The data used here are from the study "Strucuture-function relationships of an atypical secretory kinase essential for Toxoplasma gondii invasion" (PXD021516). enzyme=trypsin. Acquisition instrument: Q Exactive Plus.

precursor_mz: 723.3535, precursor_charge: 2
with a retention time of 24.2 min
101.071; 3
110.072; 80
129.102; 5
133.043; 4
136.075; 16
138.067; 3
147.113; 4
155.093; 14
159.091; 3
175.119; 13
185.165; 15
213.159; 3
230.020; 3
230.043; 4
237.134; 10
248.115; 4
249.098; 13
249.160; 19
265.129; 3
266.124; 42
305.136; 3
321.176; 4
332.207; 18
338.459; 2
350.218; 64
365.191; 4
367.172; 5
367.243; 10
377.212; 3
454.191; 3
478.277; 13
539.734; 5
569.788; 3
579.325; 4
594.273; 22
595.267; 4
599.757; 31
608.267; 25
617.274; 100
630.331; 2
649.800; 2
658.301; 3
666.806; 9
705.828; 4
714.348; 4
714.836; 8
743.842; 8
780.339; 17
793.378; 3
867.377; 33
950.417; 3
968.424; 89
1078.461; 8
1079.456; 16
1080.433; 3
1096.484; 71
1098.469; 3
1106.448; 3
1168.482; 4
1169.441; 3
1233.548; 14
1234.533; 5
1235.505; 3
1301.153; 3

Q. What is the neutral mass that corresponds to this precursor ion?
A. The m/z less the proton mass (1.00728), all multiplied by 2, is 1444.692 Da.

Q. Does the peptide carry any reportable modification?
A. Yes. Modification(s): carbamidomethylation on C9.

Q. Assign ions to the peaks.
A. immonium Q (101.071), immonium H (110.072), immonium C(cam) (133.043), immonium W (159.091), y1 (175.119), a2 (185.165), b2 (213.159), VH internal (237.134), HQ internal (266.124), b3-H2O (332.207), b3 (350.218), VHQ internal (365.191), HQT internal (367.172), y3 (377.212), b4 (478.277), b5 (579.325), y10-H2O^2+ (608.267), y10^2+ (617.274), y11-NH3^2+ (658.301), y11^2+ (666.806), parent-H2O^2+ (714.348), parent-NH3^2+ (714.836), y6 (780.339), y7 (867.377), y8-H2O (950.417), y8 (968.424), y9-NH3 (1079.456), y9 (1096.484), y10 (1233.548)

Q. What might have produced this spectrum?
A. LVHQTSWGC[+57.0215]TTR - 0.99

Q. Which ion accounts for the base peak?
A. What appears at m/z 617.274 is y10^2+, namely the last 10 residues (HQTSWGCTTR), charge 2+.

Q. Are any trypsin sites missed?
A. No, none.

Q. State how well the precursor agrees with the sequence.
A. The mass error is +3.0 ppm, as the calculated m/z is 723.3513.

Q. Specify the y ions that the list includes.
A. y1, y3, y6, y7, y8, y9, y10 and y11.